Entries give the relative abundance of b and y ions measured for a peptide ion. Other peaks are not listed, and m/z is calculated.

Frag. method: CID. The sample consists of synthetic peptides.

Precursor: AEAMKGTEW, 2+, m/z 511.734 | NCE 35
822.381; 100 y7+
818.371; 82 b8+
201.087; 42 b2+
205.097; 34 y1+
751.344; 23 y6+
620.304; 18 y5+
272.124; 13 b3+
492.209; 13 y4+
403.165; 10 b4+
689.329; 10 b7+
531.260; 6 b5+
334.140; 5 y2+
411.694; 5 y7++
476.216; 5 y8++
409.689; 2 b8++

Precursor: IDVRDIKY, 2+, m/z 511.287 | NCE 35
397.232; 100 y6++
599.315; 55 b5+
423.260; 35 y3+
712.399; 33 b6+
420.751; 24 b7++
242.648; 9 b4++
840.494; 9 b7+
484.288; 8 b4+
182.081; 5 y1+
310.176; 5 y2+
229.118; 4 b2+
454.745; 3 y7++
793.457; 3 y6+
694.388; 2 y5+
908.484; 1 y7+

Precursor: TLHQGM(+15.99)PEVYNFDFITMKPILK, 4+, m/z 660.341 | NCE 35
815.439; 100 y13++
864.973; 89 y14++
652.350; 74 y16+++
978.021; 48 y16++
684.313; 35 b6+
505.242; 29 b9++
733.907; 25 y12++
455.708; 18 b8++
793.722; 11 b20+++
676.886; 10 y11++
808.741; 10 y20+++
543.962; 8 y13+++
830.517; 6 y7+
545.838; 5 y9++
603.352; 5 y10++
586.774; 4 b10++
781.366; 4 b7+
910.409; 4 b8+
929.495; 4 y15++
342.660; 3 b6++
391.187; 3 b7++
470.334; 3 y4+
537.278; 3 b5+
1009.477; 3 b9+
415.762; 2 y7++
619.999; 2 y15+++
643.795; 2 b11++
701.362; 2 y17+++
831.417; 2 b21+++
260.197; 1 y2+
480.257; 1 b4+
848.377; 1 b14++

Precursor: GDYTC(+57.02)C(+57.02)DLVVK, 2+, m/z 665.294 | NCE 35
579.270; 100 y9++
893.422; 78 y7+
994.470; 51 y8+
1084.407; 47 b9+
1183.476; 46 b10+
733.391; 36 y6+
246.181; 23 y2+
437.167; 23 b4+
497.738; 20 y8++
985.339; 18 b8+
345.250; 15 y3+
573.361; 12 y5+
458.334; 11 y4+
597.197; 11 b5+
872.255; 9 b7+
336.119; 5 b3+
757.228; 5 b6+
447.215; 4 y7++
636.784; 4 y10++
1157.533; 3 y9+

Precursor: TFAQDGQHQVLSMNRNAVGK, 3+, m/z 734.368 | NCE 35
976.990; 100 y18++
819.928; 44 y15++
877.442; 43 y16++
941.471; 26 y17++
999.484; 14 b18++
249.123; 9 b2+
658.859; 9 y12++
727.388; 9 y13++
563.246; 6 b5+
722.338; 6 b13++
1027.995; 6 b19++
320.160; 4 b3+
488.753; 3 y9++
545.295; 3 y10++
594.830; 3 y11++
620.267; 3 b6+
949.950; 3 b17++
445.237; 2 y8++
448.219; 2 b4+
507.225; 2 b9++
613.302; 2 b11++
779.359; 2 b14++
791.418; 2 y14++
885.385; 2 b8+
914.431; 2 b16++
1050.524; 2 y19++
1089.583; 2 y10+
1225.596; 2 b11+
303.203; 1 y3+
556.760; 1 b10++
644.384; 1 y6+
758.427; 1 y7+
857.410; 1 b15++
889.467; 1 y8+
1112.512; 1 b10+

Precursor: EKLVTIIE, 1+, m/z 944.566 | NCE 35
797.513; 100 b7+
684.429; 76 b6+
470.297; 15 b4+
571.345; 13 b5+
815.524; 7 y7+
574.345; 5 y5+
687.429; 5 y6+
371.229; 4 b3+
475.276; 4 y4+

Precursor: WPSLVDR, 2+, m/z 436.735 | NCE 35
686.383; 100 y6+
589.330; 93 y5+
502.298; 80 y4+
284.139; 40 b2+
343.695; 40 y6++
389.214; 20 y3+
175.119; 13 y1+
290.146; 13 y2+
698.351; 13 b6+

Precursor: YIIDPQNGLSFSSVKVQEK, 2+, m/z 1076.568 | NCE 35
825.430; 100 b15++
938.994; 8 b17++
1649.853; 6 b15+
881.952; 5 y16++
1138.610; 4 y10+
503.282; 3 y4+
631.377; 3 y5+
817.478; 3 y7+
904.510; 3 y8+
1647.870; 3 y15+
505.266; 2 b4+
874.965; 2 b16++
1014.525; 2 b9+
1051.578; 2 y9+
1308.716; 2 y12+
1422.759; 2 y13+
404.214; 1 y3+
730.446; 1 y6+

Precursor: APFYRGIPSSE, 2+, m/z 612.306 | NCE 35
805.436; 100 b7+
419.177; 61 y4+
576.788; 11 y10++
538.780; 5 b10++
235.092; 4 y2+
908.447; 4 y8+
989.520; 4 b9+
1055.516; 4 y9+
451.748; 3 b8++
635.330; 3 b5+
322.124; 2 y3+
495.264; 2 b9++
528.261; 2 y9++
589.283; 2 y6+
745.384; 2 y7+
1076.552; 2 b10+
532.261; 1 y5+

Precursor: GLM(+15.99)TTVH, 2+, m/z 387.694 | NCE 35
604.276; 100 y5+
302.642; 75 y5++
457.241; 57 y4+
171.113; 31 b2+
356.193; 20 y3+
318.148; 19 b3+
156.077; 4 y1+
255.145; 4 y2+
359.184; 4 y6++
419.196; 4 b4+
520.244; 1 b5+

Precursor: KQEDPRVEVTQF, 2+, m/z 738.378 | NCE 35
975.526; 100 y8+
501.230; 51 b4+
655.839; 13 b11++
1081.564; 7 b9+
1219.595; 5 y10+
1347.654; 5 y11+
674.331; 4 y11++
591.809; 3 b10++
982.495; 3 b8+
1090.553; 3 y9+
1182.611; 3 b10+
395.193; 2 y3+
386.203; 1 b3+
541.285; 1 b9++
853.453; 1 b7+